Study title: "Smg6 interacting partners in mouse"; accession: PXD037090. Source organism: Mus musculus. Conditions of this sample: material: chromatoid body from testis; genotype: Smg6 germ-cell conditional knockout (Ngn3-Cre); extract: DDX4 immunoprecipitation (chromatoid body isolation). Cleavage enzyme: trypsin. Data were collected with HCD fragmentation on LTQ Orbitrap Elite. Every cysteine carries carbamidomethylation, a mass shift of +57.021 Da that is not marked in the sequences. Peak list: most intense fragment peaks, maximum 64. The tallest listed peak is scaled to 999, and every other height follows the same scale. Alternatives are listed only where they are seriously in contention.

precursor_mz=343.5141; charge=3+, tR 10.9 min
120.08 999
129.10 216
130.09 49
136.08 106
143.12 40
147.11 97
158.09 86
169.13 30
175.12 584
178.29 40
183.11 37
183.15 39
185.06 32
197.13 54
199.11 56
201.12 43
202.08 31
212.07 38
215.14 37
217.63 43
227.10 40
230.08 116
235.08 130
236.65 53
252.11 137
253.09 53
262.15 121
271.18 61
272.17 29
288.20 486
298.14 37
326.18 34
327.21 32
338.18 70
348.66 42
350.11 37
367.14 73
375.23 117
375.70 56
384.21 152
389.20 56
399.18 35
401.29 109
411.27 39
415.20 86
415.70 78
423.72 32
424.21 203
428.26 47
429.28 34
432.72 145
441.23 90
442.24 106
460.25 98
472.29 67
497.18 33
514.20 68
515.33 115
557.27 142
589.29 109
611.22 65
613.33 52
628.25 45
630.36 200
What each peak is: 120.08 Imm-F, 158.09 y(1)-NH3, 175.12 y(1), 202.08 int. DN-CO, 230.08 int. DN, 252.11 int. NH, 253.09 int. HD, 271.18 y(2)-NH3, 288.20 y(2), 367.14 int. NHD, 375.70 y(6)-NH3++, 384.21 y(6)++, 399.18 b(3), 401.29 y(3), 432.72 y(7)-NH3++, 441.23 y(7)++, 497.18 b(4)-NH3, 514.20 b(4), 515.33 y(4), 611.22 b(5)-NH3, 613.33 y(5)-NH3, 628.25 b(5), 630.36 y(5)
Peptide call: FNHDNLLR
How sure: 0.99
Modifications: none
Molecular formula: C45H69N15O13
Precursor mass error: +0.5 ppm
Share of listed intensity explained: 58%
Backbone bonds with an ion: 7 of 7
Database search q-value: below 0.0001
Protein: Tektin-4 (Tekt4, Q149S1)
Location: 260-267
Species: Mus musculus
Precursor neutral mass: 1027.520 Da
Further peaks fit a co-eluting peptide: RLGDDPLSR, charge 3, m/z 343.52; its peaks: 262.15 y(2), 327.21 b(3), 375.23 y(3), 442.24 b(4), 472.29 y(4), 557.27 b(5)